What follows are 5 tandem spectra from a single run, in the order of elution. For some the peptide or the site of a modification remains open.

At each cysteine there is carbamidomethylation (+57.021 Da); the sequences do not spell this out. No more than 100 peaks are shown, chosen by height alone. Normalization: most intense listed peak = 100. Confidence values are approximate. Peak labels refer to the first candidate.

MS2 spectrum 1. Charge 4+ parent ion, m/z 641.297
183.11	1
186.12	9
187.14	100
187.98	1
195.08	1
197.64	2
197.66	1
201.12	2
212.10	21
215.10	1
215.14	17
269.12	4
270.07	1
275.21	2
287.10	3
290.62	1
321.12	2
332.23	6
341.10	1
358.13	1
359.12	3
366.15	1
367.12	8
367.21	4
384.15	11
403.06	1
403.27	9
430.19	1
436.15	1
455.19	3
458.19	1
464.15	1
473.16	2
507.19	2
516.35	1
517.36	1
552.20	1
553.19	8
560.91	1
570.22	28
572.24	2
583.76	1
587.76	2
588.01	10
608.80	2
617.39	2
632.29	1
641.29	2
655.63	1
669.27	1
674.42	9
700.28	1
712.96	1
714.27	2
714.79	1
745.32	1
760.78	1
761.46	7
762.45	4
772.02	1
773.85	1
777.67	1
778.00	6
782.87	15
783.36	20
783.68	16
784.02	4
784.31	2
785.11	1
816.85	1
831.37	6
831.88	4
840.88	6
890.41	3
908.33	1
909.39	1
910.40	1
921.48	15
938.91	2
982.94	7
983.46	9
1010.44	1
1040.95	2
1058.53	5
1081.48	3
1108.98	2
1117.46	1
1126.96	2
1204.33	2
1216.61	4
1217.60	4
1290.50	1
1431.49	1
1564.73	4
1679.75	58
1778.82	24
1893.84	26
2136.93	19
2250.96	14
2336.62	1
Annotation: int(GK) 186.12 | a2 187.14 | int(PN) 212.10 | int(DV) 215.10 | b2 215.14 | int(PNG) 269.12 | int(DGN(-nh3)) 270.07 | y2 275.21 | int(NGD) 287.10 | y3 332.23 | int(GDAD) 359.12 | int(PNGD) 384.15 | y4 403.27 | int(PNGDA) 455.19 | y5 516.35 | int(PNGDAD) 570.22 | y24^4+ 587.76 | y12^2+ 608.80 | y6 617.39 | prec^4+ 641.29 | y20^3+ 655.63 | y7 674.42 | y8 761.46 | y16-H2O^2+ 773.85 | y16^2+ 782.87 | y17-H2O^2+ 831.37 | y9 921.48 | y19-NH3^2+ 938.91 | y20^2+ 982.94 | y10 1058.53 | y12 1216.61 | y16 1564.73 | y17 1679.75 | y18 1778.82 | y19 1893.84 | y22 2136.93 | y23 2250.96
Sequence: TIPNGDADVDGN(-nh3)GHGTHCSGTIAGKK, medium
Precursor neutral mass: 2561.159 Da

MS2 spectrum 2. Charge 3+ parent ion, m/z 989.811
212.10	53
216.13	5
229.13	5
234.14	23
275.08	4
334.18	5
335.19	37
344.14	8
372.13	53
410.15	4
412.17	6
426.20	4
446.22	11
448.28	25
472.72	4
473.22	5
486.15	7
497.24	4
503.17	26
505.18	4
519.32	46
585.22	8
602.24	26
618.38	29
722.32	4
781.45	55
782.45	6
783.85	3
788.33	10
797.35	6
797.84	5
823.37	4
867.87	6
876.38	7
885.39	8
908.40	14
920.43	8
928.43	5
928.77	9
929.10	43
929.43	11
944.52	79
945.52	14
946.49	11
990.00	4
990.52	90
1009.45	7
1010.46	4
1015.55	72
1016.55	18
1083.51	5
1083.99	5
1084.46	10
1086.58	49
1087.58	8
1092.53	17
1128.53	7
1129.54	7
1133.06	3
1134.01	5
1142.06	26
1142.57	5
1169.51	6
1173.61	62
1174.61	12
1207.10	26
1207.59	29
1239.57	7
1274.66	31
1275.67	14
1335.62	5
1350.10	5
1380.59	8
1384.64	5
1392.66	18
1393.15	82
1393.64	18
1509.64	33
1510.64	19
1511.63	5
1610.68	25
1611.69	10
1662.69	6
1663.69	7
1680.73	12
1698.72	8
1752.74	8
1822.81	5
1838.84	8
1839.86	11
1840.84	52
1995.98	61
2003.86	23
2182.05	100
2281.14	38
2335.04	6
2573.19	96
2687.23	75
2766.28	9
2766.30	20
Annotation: int(PN) 212.10 | y2-H2O 216.13 | y2 234.14 | int(NC) 275.08 | int(YVA) 334.18 | y3 335.19 | int(PNC) 372.13 | int(YYV) 426.20 | y4 448.28 | int(AYYV) 497.24 | int(PNCM) 503.17 | y5 519.32 | int(PNCMV) 602.24 | y6 618.38 | y7 781.45 | y7 M+1 782.45 | y8 944.52 | y8 M+1 945.52 | y9 1015.55 | y9 M+1 1016.55 | y10 1086.58 | y10 M+1 1087.58 | b9 1128.53 | b9 M+1 1129.54 | y11 1173.61 | y11 M+1 1174.61 | y12 1274.66 | y12 M+1 1275.67 | y18 1839.86 | y19 1995.98 | y20 2182.05 | y21 2281.14 | y25-NH3 2766.28
Sequence: ALPNCMVWRPAD(-h2o)GNETSAAYYVALTSK, medium; else ALPNCMVWRPADGNE(-h2o)TSAAYYVALTSK, very low
These differ only in where the modification sits.
Species: Sordaria macrospora | Precursor neutral mass: 2966.411 Da

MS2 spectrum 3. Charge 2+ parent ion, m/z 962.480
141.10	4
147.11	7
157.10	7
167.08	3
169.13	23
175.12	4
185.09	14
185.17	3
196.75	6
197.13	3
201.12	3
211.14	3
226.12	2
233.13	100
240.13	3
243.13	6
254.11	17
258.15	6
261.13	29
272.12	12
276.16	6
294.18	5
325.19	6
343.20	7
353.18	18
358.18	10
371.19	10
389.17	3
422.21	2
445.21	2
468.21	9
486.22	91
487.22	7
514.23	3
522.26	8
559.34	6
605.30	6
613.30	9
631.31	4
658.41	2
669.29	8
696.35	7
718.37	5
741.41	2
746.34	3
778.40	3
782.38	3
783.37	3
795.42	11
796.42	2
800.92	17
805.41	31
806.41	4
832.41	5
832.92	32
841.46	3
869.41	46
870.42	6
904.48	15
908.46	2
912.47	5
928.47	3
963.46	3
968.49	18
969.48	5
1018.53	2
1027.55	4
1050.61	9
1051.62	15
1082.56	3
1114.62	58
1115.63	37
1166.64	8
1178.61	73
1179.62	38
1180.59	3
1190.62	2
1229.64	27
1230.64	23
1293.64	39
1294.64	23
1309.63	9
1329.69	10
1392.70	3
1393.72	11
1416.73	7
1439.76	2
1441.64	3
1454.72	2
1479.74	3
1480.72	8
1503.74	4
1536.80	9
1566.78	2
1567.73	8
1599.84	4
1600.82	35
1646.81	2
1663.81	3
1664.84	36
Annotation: y1 147.11 | b2-CH4SO 197.13 | a2 233.13 | int(PSS-H2O) 254.11 | y2-H2O 258.15 | b2 261.13 | int(PSS) 272.12 | y2 276.16 | b3-CH4SO 294.18 | b3 358.18 | int(PSSV) 371.19 | int(SSVD) 389.17 | b4 445.21 | int(PSSVD) 486.22 | int(PSSVD) M+1 487.22 | b5-H2O 514.23 | b6-H2O 613.30 | b6 631.31 | y5 669.29 | b7 746.34 | y6 782.38 | y15^2+ 832.41 | y7 869.41 | y7 M+1 870.42 | y8 968.49 | y8 M+1 969.48 | y10 1178.61 | y10 M+1 1179.62 | y11 1293.64 | y11 M+1 1294.64 | y12 1392.70 | y13 1479.74 | y14 1566.78 | y15-NH3 1646.81 | y15 1663.81
Sequence: M(ox)LPSSVDPLVSLM(diox)MVEK, low; else M(ox)LPSSVDPLVSLMM(diox)VEK, low
These differ only in where the modification sits.
Species: Sordaria macrospora | Precursor neutral mass: 1922.945 Da

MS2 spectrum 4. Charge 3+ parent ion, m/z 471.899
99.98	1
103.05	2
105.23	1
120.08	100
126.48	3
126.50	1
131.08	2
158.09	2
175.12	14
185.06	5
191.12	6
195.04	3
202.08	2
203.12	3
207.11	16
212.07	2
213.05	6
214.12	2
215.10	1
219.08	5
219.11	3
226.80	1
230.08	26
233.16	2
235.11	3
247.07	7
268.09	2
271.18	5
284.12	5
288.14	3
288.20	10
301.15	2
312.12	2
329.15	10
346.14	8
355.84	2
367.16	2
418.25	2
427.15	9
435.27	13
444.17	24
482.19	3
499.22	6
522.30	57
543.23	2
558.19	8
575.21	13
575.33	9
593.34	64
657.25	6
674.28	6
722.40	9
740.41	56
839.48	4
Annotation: Imm-F 120.08 | y1-NH3 158.09 | y1 175.12 | int(FA-CO) 191.12 | a2 202.08 | int(SF-CO) 207.11 | b2-H2O 212.07 | b2-NH3 213.05 | int(N(deam)V) 215.10 | int(DM-CO) 219.08 | int(FA) 219.11 | b2 230.08 | int(SF) 235.11 | int(DM) 247.07 | y2-NH3 271.18 | y2 288.20 | a3 301.15 | b3-NH3 312.12 | b3 329.15 | int(VDM) 346.14 | y3-NH3 418.25 | b4-NH3 427.15 | y3 435.27 | b4 444.17 | y4 522.30 | b5-NH3 558.19 | b5 575.21 | y5-H2O 575.33 | y5 593.34 | b6-NH3 657.25 | b6 674.28 | y6-H2O 722.40 | y6 740.41 | y7 839.48
Sequence: NN(deam)VDMVFASFIR, medium; else N(deam)NVDMVFASFIR, very low
These differ only in where the modification sits.
Species: Sordaria macrospora | Precursor neutral mass: 1412.675 Da

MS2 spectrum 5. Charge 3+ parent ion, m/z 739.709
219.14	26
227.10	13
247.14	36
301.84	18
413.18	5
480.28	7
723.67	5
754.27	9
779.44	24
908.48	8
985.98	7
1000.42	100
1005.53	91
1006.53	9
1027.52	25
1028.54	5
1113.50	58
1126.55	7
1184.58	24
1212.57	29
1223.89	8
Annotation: int(PE) 227.10 | b2 247.14 | int(PEW) 413.18 | y4 480.28 | y6 779.44 | y7 908.48 | b9 1000.42 | y8 1005.53 | y8 M+1 1006.53 | b10 1113.50 | a11 1184.58 | b11 1212.57
Sequence: VFITDDATDLVPEWLSFVK + a sodium ion in place of a proton (+21.982 Da) (site open), low
Precursor neutral mass: 2216.105 Da

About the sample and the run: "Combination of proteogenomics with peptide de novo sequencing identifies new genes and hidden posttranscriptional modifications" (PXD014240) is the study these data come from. Organism: Sordaria macrospora. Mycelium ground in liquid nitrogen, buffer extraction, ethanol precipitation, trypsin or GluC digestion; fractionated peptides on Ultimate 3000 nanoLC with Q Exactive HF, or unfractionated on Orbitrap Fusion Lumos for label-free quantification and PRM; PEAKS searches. The sample: strain: R19027 (wild type); genotype: wild type; genome: PRJNA391581; material: mycelium; time: 7 days; medium: BMM liquid medium; method: trypsin digestion, pH 8. Proteins were digested with trypsin.